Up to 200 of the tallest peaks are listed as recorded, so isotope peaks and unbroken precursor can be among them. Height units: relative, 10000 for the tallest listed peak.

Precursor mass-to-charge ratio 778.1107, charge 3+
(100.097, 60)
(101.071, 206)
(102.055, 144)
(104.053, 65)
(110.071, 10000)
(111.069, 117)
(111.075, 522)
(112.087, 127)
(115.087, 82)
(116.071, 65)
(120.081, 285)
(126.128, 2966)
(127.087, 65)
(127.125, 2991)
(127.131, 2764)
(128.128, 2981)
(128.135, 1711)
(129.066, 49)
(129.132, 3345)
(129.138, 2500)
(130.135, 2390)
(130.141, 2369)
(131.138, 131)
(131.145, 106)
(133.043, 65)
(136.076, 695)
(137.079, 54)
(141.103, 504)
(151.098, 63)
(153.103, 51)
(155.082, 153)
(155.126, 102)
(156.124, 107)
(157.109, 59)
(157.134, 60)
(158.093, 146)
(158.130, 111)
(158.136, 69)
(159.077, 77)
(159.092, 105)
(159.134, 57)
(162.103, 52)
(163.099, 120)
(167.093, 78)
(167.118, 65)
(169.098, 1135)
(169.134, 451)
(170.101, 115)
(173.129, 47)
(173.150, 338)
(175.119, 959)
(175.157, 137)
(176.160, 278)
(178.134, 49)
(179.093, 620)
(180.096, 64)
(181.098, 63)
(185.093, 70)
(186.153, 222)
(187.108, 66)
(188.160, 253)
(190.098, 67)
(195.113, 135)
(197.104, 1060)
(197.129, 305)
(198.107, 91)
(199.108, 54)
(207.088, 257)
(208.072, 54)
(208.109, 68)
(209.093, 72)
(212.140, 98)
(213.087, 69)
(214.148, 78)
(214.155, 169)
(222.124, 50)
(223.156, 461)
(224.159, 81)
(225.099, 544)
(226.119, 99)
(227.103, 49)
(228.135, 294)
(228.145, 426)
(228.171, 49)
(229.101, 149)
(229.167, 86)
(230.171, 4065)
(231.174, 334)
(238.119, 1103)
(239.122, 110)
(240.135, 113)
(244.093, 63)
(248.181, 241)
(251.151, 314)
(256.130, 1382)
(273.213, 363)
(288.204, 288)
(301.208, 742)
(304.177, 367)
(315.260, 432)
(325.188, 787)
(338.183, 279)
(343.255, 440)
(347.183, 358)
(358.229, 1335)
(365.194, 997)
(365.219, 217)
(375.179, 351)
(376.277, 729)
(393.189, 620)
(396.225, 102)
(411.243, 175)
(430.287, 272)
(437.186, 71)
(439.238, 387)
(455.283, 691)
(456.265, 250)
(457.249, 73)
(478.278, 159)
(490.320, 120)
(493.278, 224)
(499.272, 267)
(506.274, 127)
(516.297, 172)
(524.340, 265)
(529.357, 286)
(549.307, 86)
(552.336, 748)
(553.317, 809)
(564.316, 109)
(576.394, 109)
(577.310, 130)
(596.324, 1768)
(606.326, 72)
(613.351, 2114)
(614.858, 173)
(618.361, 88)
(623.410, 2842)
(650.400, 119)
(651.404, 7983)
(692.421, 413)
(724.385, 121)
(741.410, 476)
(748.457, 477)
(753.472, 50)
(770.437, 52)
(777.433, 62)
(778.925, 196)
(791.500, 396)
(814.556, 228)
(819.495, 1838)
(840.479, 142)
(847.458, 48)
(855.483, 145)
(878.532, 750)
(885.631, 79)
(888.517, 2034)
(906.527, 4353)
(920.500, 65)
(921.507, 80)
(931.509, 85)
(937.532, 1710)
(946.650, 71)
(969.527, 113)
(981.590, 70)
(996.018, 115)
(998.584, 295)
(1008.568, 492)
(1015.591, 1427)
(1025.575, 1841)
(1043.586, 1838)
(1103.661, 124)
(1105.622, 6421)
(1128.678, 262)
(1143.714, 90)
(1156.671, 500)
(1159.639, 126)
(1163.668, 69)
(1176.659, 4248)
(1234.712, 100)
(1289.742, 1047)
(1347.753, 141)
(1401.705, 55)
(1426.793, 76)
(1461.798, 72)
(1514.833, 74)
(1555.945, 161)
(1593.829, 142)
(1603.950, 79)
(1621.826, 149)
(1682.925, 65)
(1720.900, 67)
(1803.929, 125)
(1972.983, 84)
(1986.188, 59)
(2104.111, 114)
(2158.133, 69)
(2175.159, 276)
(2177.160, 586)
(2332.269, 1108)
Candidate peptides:
1. (tmt)-AGPPVPASHIAPAPVQPPMIR [0.99]
Chemical formula: C104[13C]4H175N28[15N]O26S; Theoretical neutral mass: 2331.3088 Da; Mass error: +0.6 ppm; Matched intensity: 85%; Backbone bonds with an ion: 19 of 20; Source protein: AT-rich interactive domain-containing protein 1A (ARID1A, O14497); Location: 1616-1636; Observed mass: 2331.310 Da; Order not shown by the fragments: P18-M19
Assignments: 175.119 = y1, 288.204 = y2, 516.297 = y4, 613.351 = y5, 741.410 = y6, 840.479 = y7, 937.532 = y8, 1008.568 = y9, 1105.622 = y10, 553.317 = y10²⁺, 1176.659 = y11, 1289.742 = y12, 1426.793 = y13, 301.208 = b1, 358.229 = b2, 455.283 = b3, 552.336 = b4, 651.404 = b5, 748.457 = b6, 819.495 = b7, 906.527 = b8, 1043.586 = b9, 1156.671 = b10, 157.109 = y1-H2O, 158.093 = y1-NH3, 499.272 = y4-NH3, 596.324 = y5-NH3, 724.385 = y6-NH3, 920.500 = y8-NH3, 1159.639 = y11-NH3, 888.517 = b8-H2O, 1025.575 = b9-H2O, 273.213 = a1, 524.340 = a4, 623.410 = a5, 791.500 = a7, 878.532 = a8, 1015.591 = a9, 1128.678 = a10, 127.087 = internal GP-CO, 141.103 = internal PA-CO, 155.082 = internal GP, 159.077 = internal AS, 167.118 = internal PP-CO, 169.098 = internal PA, 169.134 = internal PV-CO, 195.113 = internal PP, 197.104 = internal SH-CO, 197.129 = internal PV, 207.088 = internal SH-H2O, 223.156 = internal HI-CO, 225.099 = internal SH, 226.119 = internal QP, 228.135 = internal VQ, 229.101 = internal PM, 238.119 = internal PAS-H2O, 240.135 = internal APA, 251.151 = internal HI, 256.130 = internal PAS, 325.188 = internal PVQ, 338.183 = internal SHI, 365.219 = internal PVPA, 393.189 = internal PASH, 396.225 = internal APVQ, 439.238 = internal PPMI, 493.278 = internal PAPVQ, 506.274 = internal PASHI, 549.307 = internal PPVPAS, 577.310 = internal PASHIA, 101.071 = imm Q, 104.053 = imm M, 110.071 = imm H, 112.087 = imm R-NH3, 230.171 = whole tag, 126.128 = tag reporter, 127.125 = tag reporter, 127.131 = tag reporter, 128.128 = tag reporter, 128.135 = tag reporter, 129.132 = tag reporter, 129.138 = tag reporter, 130.135 = tag reporter, 130.141 = tag reporter, 131.138 = tag reporter, 131.145 = tag reporter, 111.075 = imm H+i, 170.101 = internal PA+i, 198.107 = internal SH-CO+i, 224.159 = internal HI-CO+i, 231.174 = whole tag+i, 239.122 = internal PAS-H2O+i

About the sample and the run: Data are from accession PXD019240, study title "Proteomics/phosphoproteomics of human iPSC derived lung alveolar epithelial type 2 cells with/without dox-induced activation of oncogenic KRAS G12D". Sample from Homo sapiens. Sample details: strain: iPSC line with NKX2-1 GFP and SFTPC tdTomato reporters; material: iPSC-derived alveolar epithelial type 2 cells; genotype: doxycycline-inducible KRAS G12D in AAVS1; extract: whole proteome; tmt mix: doxycycline vs vehicle. Peptides were generated by digestion with trypsin. Source instrument: Q Exactive HF-X. Note that fragments of known charge are reported as if singly charged.